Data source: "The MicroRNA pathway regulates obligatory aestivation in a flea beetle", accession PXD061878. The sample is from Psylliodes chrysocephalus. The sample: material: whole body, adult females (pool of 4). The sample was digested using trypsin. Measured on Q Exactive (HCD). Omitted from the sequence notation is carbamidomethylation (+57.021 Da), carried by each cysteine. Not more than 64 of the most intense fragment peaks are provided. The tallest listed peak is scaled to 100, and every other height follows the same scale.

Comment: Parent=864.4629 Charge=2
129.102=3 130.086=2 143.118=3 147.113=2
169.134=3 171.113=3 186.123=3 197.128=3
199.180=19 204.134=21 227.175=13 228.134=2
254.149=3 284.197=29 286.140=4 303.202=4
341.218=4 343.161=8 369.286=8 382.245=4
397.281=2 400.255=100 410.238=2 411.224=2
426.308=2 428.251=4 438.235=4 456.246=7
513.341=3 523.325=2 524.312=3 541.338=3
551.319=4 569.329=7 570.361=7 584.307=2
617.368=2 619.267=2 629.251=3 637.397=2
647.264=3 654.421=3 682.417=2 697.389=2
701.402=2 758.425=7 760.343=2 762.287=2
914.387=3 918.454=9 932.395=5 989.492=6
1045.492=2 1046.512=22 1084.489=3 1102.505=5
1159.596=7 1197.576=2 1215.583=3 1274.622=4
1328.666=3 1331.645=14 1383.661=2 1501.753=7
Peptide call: ILGLGDLGACGMGIPVGK - confident, 99%
Mods: only the fixed ones
Elemental formula: C75H130N20O22S2
Theoretical neutral mass: 1726.9110 Da
Mass error: +0.1 ppm
From protein: Malic enzyme (PSYICH_LOCUS2611, A0A9P0CCI7)
Position in protein: 191-208
Taxon: Psylliodes chrysocephalus
Observed mass: 1726.911 Da
Annotated peaks:
400.255: y4
284.197: b3
1046.512: y11
204.134: y2
199.180: a2
1331.645: y14
227.175: b2
918.454: y9
369.286: a4
343.161: int GLGD
570.361: y6
1159.596: y12
1501.753: y16
758.425: y8
569.329: b6
989.492: y10
382.245: y4-H2O
303.202: y3
551.319: b6-H2O
286.140: int LGD
341.218: int LGLG
1274.622: y13
143.118: int LG-CO
169.134: int PV-CO
129.102: y1-H2O
1215.583: b13
171.113: int LG
254.149: int PVG
541.338: a6
197.128: int PV
186.123: y2-H2O
654.421: a7
513.341: y5
1328.666: b14
701.402: y7
147.113: y1
228.134: int GLG
397.281: b4
1197.576: b13-H2O
682.417: b7
130.086: y1-NH3